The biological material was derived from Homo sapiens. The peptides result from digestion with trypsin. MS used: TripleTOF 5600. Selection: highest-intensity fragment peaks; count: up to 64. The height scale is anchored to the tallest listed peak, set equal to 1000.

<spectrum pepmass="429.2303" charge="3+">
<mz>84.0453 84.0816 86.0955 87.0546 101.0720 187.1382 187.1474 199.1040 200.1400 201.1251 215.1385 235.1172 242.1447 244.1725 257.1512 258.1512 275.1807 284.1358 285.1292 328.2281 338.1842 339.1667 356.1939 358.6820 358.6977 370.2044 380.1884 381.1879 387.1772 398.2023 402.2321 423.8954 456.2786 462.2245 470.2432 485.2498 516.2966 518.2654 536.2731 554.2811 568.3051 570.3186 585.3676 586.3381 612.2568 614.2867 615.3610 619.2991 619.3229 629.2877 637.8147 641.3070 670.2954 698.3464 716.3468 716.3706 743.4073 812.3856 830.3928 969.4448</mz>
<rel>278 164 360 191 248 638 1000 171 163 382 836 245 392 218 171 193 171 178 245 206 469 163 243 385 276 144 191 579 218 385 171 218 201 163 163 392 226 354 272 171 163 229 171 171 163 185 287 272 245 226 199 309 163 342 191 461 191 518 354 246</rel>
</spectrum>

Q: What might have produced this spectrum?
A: TIIQNPTDQQK (firm, 99%)

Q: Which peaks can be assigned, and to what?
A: 84.0453 Imm-Q-NH3, 84.0816 Imm-K-NH3, 86.0955 Imm-L/I, 87.0546 Imm-N, 187.1474 a2, 215.1385 b2, 328.2281 b3, 356.1939 internal-IQN, 358.6820 y6(2+), 456.2786 b4, 518.2654 y4, 536.2731 y9(2+), 570.3186 b5, 619.2991 y5, 698.3464 y6-H2O, 716.3468 y6, 812.3856 y7-H2O, 830.3928 y7

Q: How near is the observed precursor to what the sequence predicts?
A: Calculation gives m/z 429.2297, hence an error of +1.3 ppm.

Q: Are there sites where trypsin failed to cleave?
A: Missed cleavages: none.

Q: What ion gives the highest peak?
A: Peak at m/z 187.1474, assigned a2: the first 2 residues (TI), charge 1+, minus CO.